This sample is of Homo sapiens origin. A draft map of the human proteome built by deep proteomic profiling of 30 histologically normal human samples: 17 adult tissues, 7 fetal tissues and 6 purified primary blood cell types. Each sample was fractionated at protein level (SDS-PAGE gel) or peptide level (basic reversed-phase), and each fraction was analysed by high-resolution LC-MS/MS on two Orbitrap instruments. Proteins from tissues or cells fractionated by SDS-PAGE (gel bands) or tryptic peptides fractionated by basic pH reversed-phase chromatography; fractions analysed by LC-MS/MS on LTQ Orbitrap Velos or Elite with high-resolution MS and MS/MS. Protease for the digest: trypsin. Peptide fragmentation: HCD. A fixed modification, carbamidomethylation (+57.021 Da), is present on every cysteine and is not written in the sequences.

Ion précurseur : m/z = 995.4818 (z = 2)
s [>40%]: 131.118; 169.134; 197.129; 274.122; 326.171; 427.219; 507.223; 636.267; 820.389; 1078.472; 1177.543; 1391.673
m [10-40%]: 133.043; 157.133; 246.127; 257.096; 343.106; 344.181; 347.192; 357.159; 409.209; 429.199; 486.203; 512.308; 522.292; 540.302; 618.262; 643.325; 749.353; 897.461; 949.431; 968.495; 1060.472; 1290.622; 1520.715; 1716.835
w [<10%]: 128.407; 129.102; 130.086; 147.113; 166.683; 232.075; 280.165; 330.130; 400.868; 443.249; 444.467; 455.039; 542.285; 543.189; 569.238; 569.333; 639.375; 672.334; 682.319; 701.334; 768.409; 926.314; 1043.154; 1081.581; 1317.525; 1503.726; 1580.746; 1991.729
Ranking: {"ICPVETLVEEAIQ(+0.98)CAEK": "confident, 99%"}
Elemental formula: C84H140N20O31S2 | Calculated monoisotopic mass: 1988.9435 Da | Error: +2.8 ppm | Share of listed intensity explained: 74% | Bond coverage: 13 of 16 | Taxon: Homo sapiens | Observed mass: 1988.949 Da | Order not fixed by the main ion series: I1-C2, P3-V4, A15-E16
Peak identities: 147.113 (y1), 347.192 (y3), 507.223 (y4), 636.267 (y5), 749.353 (y6), 820.389 (y7), 949.431 (y8), 1078.472 (y9), 1177.543 (y10), 1290.622 (y11), 1391.673 (y12), 1520.715 (y13), 1716.835 (y15), 274.122 (b2), 129.102 (y1-H2O), 130.086 (y1-NH3), 618.262 (y5-H2O), 1060.472 (y9-H2O), 682.319 (b6-H2O), 246.127 (a2), 169.134 (internal-PV-CO), 197.129 (internal-PV), 232.075 (internal-CA), 326.171 (internal-PVE), 330.130 (internal-EEA), 344.181 (internal-ETL), 357.159 (internal-CPV), 427.219 (internal-PVET), 429.199 (internal-VEEA), 443.249 (internal-VETL), 486.203 (internal-CPVE), 540.302 (internal-PVETL), 639.375 (internal-PVETLV), 133.043 (Imm-C(cam))